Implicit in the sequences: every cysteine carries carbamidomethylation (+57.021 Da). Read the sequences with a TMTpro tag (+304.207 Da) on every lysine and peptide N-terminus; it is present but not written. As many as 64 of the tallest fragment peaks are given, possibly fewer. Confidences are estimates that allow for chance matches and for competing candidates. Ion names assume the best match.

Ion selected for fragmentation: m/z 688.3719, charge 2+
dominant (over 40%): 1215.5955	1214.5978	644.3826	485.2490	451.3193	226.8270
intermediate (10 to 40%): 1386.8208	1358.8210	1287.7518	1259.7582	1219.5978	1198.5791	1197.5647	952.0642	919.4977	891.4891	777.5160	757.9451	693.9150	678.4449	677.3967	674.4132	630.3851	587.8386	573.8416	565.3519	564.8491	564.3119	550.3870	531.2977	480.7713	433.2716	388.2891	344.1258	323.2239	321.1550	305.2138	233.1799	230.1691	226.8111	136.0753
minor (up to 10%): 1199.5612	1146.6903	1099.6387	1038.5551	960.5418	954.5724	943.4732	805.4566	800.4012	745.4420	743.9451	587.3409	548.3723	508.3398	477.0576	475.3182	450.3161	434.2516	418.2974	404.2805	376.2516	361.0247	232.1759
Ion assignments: 485.25: y3+, 943.47: y7+, 433.27: b1+, 564.31: b2+, 677.40: b3+, 891.49: b5+, 1038.56: b6+, 321.16: y2-NH3+, 136.08: imm Y, 305.21: whole tag
Possible identities:
1) QMIVDFYR: 95%
Calculated monoisotopic mass: 1374.7290 Da; Mass error: +0.1 ppm; Backbone bonds with an ion: 5 of 7; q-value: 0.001; Neutral mass: 1374.729 Da; Order taken from the database: V4-D5, Y7-R8
Probably mixed in: VLRDGDTLLVQVK/3 at m/z 688.76, with 451.32: y1+, 550.39: y2+, 678.44: y3+, 777.52: y4+, 960.54: b6+, 1287.75: b9+, 1386.82: b10+

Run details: Digestion protease: trypsin. Data acquired on Orbitrap Fusion Lumos.